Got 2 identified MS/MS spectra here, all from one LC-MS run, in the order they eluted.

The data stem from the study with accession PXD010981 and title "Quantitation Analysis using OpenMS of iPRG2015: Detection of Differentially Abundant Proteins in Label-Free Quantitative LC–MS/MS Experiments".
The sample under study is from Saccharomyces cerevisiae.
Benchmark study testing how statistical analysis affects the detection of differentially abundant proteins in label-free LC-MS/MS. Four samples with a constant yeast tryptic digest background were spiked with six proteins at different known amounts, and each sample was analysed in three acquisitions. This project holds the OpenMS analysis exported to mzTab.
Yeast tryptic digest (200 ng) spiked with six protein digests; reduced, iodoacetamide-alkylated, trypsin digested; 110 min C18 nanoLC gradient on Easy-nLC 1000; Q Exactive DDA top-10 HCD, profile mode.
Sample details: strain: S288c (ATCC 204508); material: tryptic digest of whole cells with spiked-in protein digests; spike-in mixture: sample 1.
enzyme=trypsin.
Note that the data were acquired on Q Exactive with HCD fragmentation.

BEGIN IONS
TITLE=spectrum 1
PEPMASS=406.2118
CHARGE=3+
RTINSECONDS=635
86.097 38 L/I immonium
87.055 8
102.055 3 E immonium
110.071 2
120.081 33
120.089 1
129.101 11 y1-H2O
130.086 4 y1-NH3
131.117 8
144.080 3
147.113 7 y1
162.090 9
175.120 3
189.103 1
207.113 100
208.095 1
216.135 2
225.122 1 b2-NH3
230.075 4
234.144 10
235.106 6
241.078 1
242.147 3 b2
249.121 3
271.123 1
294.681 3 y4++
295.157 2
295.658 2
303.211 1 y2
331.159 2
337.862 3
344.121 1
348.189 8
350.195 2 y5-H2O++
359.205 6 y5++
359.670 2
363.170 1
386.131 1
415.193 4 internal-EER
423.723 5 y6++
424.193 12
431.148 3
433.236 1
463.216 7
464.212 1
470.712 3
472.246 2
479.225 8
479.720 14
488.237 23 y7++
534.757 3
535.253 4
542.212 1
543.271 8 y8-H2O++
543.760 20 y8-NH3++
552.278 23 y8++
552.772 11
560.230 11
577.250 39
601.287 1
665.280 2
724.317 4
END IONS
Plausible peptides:
1. LQEEERERK	probable
Molecular formula: C49H85N17O19
Precursor mass error: -5.9 ppm
Matched intensity: 32%

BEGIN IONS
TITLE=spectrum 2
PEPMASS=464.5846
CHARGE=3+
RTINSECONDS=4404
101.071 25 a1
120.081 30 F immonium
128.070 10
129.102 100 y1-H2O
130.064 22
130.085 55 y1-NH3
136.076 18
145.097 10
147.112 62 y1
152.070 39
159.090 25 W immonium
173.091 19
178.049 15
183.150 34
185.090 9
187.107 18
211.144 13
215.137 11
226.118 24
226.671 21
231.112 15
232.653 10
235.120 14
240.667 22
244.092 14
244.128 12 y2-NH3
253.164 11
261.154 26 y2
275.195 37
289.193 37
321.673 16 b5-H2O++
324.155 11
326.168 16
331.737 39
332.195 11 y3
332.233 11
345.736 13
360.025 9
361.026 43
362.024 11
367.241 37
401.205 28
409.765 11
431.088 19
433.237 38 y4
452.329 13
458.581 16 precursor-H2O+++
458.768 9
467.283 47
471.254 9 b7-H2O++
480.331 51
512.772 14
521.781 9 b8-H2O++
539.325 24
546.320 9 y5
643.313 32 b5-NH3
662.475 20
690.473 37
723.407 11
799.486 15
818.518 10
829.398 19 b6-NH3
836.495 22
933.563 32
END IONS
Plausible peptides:
1. QFLRDWLTANK	probable
Molecular formula: C64H98N18O17
Precursor mass error: -2.7 ppm
Matched intensity: 34%
Organism: Saccharomyces cerevisiae